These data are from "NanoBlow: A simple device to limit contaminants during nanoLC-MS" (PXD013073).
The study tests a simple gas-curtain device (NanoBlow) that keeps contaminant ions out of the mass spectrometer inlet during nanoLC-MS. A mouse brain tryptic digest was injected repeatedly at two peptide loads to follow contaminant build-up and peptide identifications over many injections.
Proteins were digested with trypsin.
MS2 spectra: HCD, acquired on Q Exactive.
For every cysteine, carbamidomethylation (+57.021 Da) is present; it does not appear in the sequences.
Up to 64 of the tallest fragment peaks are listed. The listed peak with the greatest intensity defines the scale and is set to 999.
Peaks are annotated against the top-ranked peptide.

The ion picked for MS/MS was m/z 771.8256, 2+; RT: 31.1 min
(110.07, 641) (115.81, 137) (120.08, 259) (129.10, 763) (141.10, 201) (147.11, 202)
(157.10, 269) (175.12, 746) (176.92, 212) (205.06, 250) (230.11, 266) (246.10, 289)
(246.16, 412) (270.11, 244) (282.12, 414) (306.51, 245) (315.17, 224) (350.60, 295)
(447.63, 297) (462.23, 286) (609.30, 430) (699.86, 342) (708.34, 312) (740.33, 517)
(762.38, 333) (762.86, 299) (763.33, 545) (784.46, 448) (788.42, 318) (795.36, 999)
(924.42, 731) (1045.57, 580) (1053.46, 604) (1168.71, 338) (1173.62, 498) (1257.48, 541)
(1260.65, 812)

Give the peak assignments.
m/z 175.12: y1 +R
m/z 246.16: y2 +A
m/z 462.23: y4 +SE
m/z 609.30: y5 +F
m/z 795.36: y7 +GE
m/z 924.42: y8 +E
m/z 1053.46: y9 +E
m/z 157.10: b2 +VG
m/z 129.10: a2
m/z 120.08: imm. F

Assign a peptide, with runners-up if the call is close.
- VGEGM[Oxidation]EEGEFSEAR: 99%

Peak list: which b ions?
b2.

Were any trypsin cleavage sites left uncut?
None were missed.

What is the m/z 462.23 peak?
Ion y4 is the peak at m/z 462.23: the last 4 residues (SEAR), charge 1+.